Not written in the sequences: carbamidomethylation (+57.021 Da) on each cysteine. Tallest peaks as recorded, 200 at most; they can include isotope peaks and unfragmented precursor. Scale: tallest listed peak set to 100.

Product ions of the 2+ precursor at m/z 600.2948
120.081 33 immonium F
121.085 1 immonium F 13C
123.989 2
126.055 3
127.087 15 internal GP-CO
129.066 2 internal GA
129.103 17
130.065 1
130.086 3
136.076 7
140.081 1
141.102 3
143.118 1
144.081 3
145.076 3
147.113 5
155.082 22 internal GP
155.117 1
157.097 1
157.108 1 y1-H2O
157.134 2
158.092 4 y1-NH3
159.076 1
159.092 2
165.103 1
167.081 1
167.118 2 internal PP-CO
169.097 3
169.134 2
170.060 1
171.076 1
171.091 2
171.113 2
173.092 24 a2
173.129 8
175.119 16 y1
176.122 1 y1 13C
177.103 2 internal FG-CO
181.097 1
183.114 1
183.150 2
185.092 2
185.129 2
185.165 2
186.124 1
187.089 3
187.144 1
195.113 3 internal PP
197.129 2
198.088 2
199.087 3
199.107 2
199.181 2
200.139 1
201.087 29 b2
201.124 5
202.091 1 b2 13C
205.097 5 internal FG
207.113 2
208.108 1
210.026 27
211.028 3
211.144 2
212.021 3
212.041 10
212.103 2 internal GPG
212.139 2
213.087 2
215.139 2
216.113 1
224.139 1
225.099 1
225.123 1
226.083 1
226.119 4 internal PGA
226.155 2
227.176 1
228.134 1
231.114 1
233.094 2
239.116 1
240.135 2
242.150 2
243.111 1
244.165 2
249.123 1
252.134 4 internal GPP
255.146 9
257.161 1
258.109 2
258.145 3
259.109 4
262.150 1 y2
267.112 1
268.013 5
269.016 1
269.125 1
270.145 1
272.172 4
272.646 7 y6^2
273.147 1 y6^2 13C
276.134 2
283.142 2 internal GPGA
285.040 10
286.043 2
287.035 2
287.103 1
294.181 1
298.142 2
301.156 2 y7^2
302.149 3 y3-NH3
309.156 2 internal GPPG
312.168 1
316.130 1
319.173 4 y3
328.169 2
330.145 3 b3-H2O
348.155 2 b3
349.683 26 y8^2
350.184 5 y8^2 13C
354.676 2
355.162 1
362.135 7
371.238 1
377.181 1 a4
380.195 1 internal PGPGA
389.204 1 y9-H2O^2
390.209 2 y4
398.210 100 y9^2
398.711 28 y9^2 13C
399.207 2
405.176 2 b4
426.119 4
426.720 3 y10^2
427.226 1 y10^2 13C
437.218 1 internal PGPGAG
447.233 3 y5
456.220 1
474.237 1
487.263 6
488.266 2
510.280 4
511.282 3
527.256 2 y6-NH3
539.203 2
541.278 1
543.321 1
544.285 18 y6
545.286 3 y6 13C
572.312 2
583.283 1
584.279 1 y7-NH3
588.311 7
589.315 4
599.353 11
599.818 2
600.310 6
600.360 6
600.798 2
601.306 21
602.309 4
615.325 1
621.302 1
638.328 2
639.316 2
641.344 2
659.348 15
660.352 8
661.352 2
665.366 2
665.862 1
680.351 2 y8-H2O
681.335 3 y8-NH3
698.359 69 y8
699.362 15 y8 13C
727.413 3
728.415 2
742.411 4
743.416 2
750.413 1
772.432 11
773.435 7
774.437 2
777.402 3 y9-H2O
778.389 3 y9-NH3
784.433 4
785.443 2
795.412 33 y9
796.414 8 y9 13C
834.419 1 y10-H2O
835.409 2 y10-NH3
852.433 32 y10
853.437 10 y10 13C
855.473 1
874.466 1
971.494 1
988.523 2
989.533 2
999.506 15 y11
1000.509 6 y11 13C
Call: AEFGPPGPGAGSR - 0.99
Modifications: none | Elemental formula: C52H78N16O17 | Monoisotopic mass: 1198.5731 Da | Precursor mass error: +1.6 ppm | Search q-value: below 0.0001 | Taxon: Homo sapiens | Measured neutral mass: 1198.575 Da

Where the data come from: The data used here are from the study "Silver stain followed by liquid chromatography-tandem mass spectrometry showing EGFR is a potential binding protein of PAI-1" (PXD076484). Sample origin: Homo sapiens. Sample conditions: strain: Panc-1; material: pancreatic ductal adenocarcinoma cells; treatment: pull-down with bait Flag-PAI-1; extract: anti-Flag immunoprecipitate. Enzyme: trypsin. MS/MS on Q Exactive Plus, fragmentation by HCD.